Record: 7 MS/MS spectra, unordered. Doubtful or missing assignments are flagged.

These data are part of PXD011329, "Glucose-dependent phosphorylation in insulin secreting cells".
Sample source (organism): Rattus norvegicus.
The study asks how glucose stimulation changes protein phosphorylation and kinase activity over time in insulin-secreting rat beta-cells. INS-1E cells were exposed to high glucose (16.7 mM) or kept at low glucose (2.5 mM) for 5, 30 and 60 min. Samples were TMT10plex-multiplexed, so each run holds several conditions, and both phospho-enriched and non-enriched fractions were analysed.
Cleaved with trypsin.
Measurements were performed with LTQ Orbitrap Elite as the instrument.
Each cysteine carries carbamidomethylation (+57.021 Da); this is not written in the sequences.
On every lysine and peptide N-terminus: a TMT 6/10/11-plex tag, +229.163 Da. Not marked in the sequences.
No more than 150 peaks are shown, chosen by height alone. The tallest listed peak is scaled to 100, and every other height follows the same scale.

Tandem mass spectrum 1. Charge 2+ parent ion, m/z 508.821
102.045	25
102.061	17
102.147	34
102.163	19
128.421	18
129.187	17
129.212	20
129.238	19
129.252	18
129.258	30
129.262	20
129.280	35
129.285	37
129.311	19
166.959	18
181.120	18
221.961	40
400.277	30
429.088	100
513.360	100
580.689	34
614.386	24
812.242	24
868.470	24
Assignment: no confident match

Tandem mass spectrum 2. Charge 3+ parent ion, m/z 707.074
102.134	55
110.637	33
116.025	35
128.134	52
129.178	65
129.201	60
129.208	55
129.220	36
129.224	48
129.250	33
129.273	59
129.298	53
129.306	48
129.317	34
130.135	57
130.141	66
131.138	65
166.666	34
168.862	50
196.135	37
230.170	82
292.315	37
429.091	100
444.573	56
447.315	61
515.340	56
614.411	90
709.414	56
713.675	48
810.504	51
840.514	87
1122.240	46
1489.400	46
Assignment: unknown

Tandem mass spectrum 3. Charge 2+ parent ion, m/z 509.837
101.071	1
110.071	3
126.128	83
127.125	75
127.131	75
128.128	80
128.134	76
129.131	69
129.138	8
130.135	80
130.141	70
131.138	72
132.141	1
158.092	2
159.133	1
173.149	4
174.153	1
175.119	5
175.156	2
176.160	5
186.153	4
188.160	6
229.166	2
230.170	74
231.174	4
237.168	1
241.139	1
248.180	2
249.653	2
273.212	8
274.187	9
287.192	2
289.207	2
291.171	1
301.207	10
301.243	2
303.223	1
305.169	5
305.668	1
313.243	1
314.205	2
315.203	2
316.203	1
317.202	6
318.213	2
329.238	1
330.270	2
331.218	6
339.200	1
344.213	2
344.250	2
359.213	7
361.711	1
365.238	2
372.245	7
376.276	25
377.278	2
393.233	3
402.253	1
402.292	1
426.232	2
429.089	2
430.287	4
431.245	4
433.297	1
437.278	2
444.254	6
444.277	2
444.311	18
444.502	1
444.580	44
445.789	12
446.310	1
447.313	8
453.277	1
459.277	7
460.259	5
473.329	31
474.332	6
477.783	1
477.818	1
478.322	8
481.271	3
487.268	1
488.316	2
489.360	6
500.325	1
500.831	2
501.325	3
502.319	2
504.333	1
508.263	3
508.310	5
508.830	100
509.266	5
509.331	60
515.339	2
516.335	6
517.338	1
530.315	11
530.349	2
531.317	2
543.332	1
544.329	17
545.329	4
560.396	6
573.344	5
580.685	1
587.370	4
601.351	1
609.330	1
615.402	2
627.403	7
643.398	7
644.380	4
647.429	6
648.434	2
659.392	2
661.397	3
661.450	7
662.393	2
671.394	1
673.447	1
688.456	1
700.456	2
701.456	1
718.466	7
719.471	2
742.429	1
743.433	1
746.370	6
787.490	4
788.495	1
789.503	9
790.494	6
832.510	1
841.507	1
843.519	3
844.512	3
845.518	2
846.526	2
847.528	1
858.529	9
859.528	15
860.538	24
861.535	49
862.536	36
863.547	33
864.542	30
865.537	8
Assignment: unknown

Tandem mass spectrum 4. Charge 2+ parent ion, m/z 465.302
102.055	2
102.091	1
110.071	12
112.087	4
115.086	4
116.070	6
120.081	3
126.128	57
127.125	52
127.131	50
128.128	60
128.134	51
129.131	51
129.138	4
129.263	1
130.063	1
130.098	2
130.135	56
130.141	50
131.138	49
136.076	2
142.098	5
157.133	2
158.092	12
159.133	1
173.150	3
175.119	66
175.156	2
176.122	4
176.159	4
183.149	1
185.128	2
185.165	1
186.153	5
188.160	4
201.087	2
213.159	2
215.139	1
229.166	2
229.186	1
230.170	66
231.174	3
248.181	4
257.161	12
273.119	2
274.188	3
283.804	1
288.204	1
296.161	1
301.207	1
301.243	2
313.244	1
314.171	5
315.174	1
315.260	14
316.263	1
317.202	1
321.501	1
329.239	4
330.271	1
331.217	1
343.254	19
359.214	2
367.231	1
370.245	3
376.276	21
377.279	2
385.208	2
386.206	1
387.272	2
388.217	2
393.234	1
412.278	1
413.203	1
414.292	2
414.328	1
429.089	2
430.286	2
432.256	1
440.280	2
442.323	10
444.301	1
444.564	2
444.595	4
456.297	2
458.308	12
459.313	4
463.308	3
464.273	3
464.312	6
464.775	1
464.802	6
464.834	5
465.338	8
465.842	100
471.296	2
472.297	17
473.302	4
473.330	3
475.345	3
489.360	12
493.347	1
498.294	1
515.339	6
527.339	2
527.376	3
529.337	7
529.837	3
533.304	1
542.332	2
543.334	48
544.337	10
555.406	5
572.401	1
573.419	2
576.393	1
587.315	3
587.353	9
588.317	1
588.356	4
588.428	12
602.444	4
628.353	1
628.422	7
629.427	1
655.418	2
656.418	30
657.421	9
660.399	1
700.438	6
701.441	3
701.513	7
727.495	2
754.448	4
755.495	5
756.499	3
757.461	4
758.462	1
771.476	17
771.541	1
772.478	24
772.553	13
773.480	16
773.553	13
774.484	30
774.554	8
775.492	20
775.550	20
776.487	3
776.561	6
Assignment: not identified

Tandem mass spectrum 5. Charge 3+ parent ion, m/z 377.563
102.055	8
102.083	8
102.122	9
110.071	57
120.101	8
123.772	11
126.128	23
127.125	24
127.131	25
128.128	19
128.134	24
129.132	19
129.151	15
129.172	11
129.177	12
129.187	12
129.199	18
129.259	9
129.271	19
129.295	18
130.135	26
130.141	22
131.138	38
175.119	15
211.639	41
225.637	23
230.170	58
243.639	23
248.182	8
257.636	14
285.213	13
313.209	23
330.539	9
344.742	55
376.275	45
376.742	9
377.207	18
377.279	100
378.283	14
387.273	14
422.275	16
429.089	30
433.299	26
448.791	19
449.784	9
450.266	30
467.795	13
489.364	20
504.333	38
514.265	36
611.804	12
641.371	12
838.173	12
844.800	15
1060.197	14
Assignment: unassigned

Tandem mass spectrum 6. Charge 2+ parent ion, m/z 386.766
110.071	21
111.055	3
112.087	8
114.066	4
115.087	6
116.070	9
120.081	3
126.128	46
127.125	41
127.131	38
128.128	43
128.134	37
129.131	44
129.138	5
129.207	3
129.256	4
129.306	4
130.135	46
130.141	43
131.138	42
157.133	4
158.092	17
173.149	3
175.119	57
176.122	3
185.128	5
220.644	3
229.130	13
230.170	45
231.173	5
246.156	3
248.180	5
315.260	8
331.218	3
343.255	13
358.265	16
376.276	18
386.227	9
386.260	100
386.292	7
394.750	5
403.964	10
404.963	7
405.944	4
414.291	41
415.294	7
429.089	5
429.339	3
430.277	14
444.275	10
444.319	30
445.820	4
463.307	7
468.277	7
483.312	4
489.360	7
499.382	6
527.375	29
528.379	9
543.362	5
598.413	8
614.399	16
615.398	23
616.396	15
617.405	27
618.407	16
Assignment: not identified

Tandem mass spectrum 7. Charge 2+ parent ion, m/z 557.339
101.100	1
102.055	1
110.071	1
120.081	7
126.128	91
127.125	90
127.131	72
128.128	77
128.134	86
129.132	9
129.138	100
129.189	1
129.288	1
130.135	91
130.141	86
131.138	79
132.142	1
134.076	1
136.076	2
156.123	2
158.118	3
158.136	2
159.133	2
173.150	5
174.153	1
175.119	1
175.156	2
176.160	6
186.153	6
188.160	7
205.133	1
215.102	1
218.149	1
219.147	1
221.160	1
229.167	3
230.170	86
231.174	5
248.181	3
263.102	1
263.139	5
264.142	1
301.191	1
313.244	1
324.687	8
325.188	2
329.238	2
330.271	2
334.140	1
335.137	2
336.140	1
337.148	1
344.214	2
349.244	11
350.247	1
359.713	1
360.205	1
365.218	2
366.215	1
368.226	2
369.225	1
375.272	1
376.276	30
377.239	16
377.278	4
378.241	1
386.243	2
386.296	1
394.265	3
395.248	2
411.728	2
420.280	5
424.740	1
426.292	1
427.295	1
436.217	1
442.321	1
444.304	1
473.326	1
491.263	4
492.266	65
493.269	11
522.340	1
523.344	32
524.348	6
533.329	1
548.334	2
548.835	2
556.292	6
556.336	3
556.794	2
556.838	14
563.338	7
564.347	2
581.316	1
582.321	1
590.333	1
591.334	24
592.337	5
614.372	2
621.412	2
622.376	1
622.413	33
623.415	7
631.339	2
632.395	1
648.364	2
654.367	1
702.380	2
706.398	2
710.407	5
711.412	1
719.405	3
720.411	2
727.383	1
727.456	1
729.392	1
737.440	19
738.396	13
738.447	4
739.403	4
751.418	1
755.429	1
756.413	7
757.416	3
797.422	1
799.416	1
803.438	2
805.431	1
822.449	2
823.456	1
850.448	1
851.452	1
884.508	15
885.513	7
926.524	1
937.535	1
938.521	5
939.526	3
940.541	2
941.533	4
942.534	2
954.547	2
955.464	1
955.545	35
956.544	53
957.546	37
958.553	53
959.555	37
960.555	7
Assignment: not identified